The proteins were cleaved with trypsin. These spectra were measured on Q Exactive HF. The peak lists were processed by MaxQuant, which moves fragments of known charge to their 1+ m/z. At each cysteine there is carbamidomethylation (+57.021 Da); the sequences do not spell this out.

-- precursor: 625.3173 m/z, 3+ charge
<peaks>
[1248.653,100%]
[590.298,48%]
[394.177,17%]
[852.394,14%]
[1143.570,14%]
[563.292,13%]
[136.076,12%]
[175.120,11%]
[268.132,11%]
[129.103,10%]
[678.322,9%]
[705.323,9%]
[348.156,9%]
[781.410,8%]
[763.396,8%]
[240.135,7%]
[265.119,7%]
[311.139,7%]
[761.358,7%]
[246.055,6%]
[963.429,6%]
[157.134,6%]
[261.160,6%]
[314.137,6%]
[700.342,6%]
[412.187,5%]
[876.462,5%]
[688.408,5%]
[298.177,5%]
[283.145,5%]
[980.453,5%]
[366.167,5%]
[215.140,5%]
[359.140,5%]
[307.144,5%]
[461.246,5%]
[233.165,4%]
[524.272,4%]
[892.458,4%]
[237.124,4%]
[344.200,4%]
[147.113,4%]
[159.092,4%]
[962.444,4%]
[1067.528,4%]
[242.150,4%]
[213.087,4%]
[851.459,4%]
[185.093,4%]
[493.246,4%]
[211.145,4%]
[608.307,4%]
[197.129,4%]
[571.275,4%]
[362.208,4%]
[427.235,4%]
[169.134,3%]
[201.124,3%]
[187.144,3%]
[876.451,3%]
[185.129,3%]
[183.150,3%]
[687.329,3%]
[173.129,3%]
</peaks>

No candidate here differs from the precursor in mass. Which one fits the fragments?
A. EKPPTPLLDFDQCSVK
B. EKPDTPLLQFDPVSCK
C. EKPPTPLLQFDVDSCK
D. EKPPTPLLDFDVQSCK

B
b and y ions matched: 2 for A, 10 for B, 3 for C and 3 for D.

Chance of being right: 99%
Peak assignments:
590.30 y5+
394.18 y3+
852.39 y7+
129.10 y1-H2O+
705.32 y6+
781.41 b7+
763.40 b7-H2O+
240.14 b2-H2O+
963.43 y8-NH3+
314.14 int(PDT)
980.45 y8+
307.14 y2+
524.27 int(PDTPL)
147.11 y1+
962.44 y8-H2O+
493.25 y4+
571.28 b5+